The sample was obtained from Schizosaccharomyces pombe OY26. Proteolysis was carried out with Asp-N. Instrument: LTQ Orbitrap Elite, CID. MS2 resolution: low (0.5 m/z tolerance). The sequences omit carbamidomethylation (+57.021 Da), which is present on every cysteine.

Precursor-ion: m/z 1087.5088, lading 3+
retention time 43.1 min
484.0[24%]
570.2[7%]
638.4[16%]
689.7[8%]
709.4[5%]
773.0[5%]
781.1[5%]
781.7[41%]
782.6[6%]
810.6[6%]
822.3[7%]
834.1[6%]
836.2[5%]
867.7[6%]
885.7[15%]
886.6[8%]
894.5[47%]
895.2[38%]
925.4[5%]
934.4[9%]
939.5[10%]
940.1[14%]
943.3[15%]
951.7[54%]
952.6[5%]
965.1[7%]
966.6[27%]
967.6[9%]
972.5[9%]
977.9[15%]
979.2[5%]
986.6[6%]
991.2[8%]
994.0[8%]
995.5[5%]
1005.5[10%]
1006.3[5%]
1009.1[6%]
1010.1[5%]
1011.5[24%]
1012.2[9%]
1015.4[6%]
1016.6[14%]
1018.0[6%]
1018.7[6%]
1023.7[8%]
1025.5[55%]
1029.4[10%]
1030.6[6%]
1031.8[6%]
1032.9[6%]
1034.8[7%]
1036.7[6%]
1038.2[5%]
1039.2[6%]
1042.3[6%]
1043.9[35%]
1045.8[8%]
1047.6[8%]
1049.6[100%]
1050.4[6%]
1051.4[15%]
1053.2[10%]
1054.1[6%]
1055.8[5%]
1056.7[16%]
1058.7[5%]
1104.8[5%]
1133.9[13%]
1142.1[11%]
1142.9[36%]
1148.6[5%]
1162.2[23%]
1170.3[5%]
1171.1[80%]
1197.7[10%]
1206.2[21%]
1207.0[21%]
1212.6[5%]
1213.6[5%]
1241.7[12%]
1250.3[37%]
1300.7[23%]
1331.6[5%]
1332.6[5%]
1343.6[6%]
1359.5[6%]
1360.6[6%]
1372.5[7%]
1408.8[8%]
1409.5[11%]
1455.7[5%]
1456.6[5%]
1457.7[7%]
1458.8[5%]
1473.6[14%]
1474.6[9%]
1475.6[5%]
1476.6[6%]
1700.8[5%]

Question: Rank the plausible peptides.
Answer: DNTNGCTSAGPHFNPEGKTHGDRTAAVRHVG
Estimated confidence: high, 99%

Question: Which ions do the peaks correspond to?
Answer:
- 1049.6: y30+++
- 1025.5: y19++
- 951.7: y18++
- 894.5: y17++
- 781.7: y15++
- 966.6: y9
- 1011.5: y29+++
- 484.0: y9++ or b5-H2O
- 1206.2: y23++
- 638.4: y6
- 943.3: b18++ or y18-NH3++
- 885.7: y17-H2O++
- 1473.6: b14
- 1142.1: y21++
- 1053.2: b20-H2O++
- 1474.6: b14 iso1
- 967.6: y9 iso1
- 1408.8: y27++
- 1359.5: b13
- 810.6: y8
- 1360.6: b13 iso1
- 709.4: y7
- 1455.7: b14-H2O
- 1212.6: b12

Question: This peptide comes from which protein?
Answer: Superoxide dismutase [Cu-Zn] (sod1, P28758), residues 53 to 83.

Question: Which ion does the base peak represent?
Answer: Ion y30+++ is the peak at m/z 1049.6: the last 30 residues (NTNGCTSAGPHFNPEGKTHGDRTAAVRHVG), charge 3+.

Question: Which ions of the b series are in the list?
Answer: b12, b13 and b14.